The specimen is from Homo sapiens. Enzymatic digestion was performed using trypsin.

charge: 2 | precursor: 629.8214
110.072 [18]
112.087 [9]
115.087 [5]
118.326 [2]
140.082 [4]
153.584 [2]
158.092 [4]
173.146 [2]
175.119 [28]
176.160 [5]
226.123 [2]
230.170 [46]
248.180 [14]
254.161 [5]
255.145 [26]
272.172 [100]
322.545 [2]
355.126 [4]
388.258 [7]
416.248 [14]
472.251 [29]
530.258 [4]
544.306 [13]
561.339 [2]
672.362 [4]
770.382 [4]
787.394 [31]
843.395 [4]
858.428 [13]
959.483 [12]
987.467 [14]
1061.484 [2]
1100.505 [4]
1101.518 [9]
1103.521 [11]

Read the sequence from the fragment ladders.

Precursor record: m/z 629.8214 | charge 2+ | neutral mass 1257.628 Da.

y ladder, read from the C-terminal end, beginning with water plus a proton (19.018):
y1 175.119: +156.101 = R
y2 272.172: +97.053 = P
y4 472.251: +200.079 = maybe A + E; order not shown
y ion 843.395: +371.144 = a gap, not read here
MH+ exceeds the last y ion by 415.24, corresponding to W with the terminal +229.16

b series read N-terminus first; origin at a proton (1.007):
b1 416.248: +415.241 = W with the terminal +229.16
b2 544.306: +128.058 = Q
b3 672.362: +128.056 = Q
b4 787.394: +115.032 = D
b5 858.428: +71.034 = A
b6 987.467: +129.039 = E
End of the b ladder to MH+ - H2O: 253.16 = maybe P + R; order not shown

Matched peptide: [TMT6plex]-WQQDAEPR. Calculated mass: 1257.630 Da.

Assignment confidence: 0.99
Labelled peaks:
175.119,y(1)
272.172,y(2)
472.251,y(4)
843.395,y(7)
416.248,b(1)
544.306,b(2)
672.362,b(3)
787.394,b(4)
858.428,b(5)
987.467,b(6)
158.092,y(1)-NH3
254.161,y(2)-H2O
255.145,y(2)-NH3
388.258,a(1)
959.483,a(6)
112.087,immonium R-NH3
230.170,cleaved tag